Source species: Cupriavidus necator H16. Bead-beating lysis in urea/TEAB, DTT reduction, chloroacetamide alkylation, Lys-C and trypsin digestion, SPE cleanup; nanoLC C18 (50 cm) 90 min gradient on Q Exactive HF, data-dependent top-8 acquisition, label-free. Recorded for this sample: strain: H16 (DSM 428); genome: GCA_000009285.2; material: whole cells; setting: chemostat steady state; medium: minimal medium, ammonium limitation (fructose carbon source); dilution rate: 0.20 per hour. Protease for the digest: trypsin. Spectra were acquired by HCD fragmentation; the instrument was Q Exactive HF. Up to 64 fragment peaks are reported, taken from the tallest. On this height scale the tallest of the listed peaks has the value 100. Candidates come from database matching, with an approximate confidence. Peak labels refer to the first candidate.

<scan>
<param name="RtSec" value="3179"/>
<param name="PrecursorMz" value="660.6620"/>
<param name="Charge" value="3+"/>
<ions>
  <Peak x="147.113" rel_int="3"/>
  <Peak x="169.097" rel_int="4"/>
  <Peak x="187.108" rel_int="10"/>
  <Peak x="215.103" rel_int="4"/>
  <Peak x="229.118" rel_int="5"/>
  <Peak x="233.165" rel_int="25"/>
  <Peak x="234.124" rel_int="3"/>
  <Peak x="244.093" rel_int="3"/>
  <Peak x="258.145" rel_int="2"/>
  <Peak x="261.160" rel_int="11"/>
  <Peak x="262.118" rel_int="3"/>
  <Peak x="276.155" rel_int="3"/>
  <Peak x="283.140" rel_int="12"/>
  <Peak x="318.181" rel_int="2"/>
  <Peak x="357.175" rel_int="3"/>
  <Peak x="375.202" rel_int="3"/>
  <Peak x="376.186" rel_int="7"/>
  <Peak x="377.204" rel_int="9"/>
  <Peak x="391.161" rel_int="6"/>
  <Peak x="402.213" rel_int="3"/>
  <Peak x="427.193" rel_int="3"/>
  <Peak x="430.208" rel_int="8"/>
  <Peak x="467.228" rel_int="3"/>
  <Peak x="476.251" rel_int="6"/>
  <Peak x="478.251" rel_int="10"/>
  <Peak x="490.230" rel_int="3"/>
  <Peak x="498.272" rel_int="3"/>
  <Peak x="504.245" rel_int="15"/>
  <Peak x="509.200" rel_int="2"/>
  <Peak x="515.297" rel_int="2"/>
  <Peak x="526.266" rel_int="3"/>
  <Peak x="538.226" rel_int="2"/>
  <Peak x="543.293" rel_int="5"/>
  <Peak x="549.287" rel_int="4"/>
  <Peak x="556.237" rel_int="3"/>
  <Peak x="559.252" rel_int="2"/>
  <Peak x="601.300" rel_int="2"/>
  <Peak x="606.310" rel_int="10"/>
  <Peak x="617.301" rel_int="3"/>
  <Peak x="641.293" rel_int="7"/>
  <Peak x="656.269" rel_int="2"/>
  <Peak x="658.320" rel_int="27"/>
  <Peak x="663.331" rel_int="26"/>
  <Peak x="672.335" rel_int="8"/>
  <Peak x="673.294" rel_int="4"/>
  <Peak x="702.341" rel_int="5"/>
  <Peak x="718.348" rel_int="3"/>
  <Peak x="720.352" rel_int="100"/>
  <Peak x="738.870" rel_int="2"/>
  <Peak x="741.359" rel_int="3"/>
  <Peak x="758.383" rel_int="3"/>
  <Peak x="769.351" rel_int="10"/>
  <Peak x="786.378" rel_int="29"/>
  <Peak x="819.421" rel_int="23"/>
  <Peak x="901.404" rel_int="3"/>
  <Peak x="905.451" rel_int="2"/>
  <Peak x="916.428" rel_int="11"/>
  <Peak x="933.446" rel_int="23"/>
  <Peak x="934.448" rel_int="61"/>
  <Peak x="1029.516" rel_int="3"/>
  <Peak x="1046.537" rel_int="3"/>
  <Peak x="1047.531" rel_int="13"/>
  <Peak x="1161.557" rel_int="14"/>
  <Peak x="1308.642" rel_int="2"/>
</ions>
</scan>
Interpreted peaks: 147.113 y1; 276.155 y2; 377.204 y3; 478.251 y4; 549.287 y5; 606.310 y6; 663.331 y7; 720.352 y8; 819.421 y9; 934.448 y10; 1047.531 y11; 1308.642 y13; 738.870 y15 2+; 261.160 b2; 318.181 b3; 375.202 b4; 504.245 b5; 601.300 b6; 672.335 b7; 786.378 b8; 933.446 b9; 1046.537 b10; 1161.557 b11; 258.145 y2-H2O; 702.341 y8-H2O; 769.351 b8-NH3; 916.428 b9-NH3; 233.165 a2; 476.251 a5; 758.383 a8; 905.451 a9; 169.097 int. PA; 187.108 int. DV-CO; 215.103 int. DV; 229.118 int. LD; 234.124 int. NF-CO; 244.093 int. GGE; 262.118 int. NF; 283.140 int. PAN; 376.186 int. FLD; 391.161 int. FGGE; 430.208 int. PANF; 490.230 int. NFLD; 543.293 int. PANFL; 658.320 int. PANFLD
Candidates, best first:
  LFGGEPANFLDVGGGATTEK (99%)
Modified residues: none
Formula: C88H134N22O30
Precursor mass error: +0.3 ppm
Protein's organism: Cupriavidus necator
Precursor neutral mass: 1978.964 Da
Order taken from the database: L1-F2